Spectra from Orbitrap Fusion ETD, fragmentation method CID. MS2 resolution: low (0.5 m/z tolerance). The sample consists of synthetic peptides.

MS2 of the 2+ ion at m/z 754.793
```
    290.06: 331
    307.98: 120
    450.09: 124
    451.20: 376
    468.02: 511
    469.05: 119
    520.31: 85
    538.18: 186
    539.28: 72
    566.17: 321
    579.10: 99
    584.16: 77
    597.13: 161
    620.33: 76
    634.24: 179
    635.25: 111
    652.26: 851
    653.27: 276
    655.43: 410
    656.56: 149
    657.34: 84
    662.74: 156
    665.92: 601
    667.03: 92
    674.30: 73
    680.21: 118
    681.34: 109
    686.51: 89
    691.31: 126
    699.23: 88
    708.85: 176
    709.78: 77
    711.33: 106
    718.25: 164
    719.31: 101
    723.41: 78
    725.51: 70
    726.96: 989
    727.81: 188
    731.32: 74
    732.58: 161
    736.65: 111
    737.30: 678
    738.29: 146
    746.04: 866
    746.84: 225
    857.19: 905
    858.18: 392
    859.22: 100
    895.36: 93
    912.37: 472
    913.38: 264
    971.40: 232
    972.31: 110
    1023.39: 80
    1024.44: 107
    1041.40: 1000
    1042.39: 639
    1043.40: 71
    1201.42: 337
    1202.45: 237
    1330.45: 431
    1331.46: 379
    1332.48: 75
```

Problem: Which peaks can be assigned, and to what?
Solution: y2+ +C[Carbamidomethyl]E (307.98), y3+ +C[Carbamidomethyl] (468.02), y4+ +E (597.13), y6+ +PY (857.19), y7+ +N (971.40), b5+ (538.18), b6+ +N (652.26), b8+ +PY (912.37), b9+ +E (1041.40), b10+ +C[Carbamidomethyl] (1201.42), y3-H2O+ (450.09), y4-H2O+ (579.10), b5-H2O+ (520.31), b6-H2O+ (634.24), b7-H2O+ (731.32), b8-NH3+ (895.36), b9-H2O+ (1023.39), b9-NH3+ (1024.44), p-H2O++ (746.04), y3+ iso1 (469.05), b5+ iso1 (539.28), b6+ iso1 (653.27), y6+ iso1 (858.18), b8+ iso1 (913.38), y7+ iso1 (972.31), b9+ iso1 (1042.39), b10+ iso1 (1202.45)

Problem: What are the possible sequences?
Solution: IHTGENPYEC[Carbamidomethyl]C[Carbamidomethyl]E - 99%

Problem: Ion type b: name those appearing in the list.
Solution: b5, b6, b8, b9 and b10.

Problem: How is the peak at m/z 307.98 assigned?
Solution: The signal at m/z 307.98 is annotated y2+: the last 2 residues (CE), charge 1+.

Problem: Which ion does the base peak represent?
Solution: The peak at m/z 1041.40 is b9+: the first 9 residues (IHTGENPYE), charge 1+.

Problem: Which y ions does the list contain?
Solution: y2, y3, y4, y6 and y7.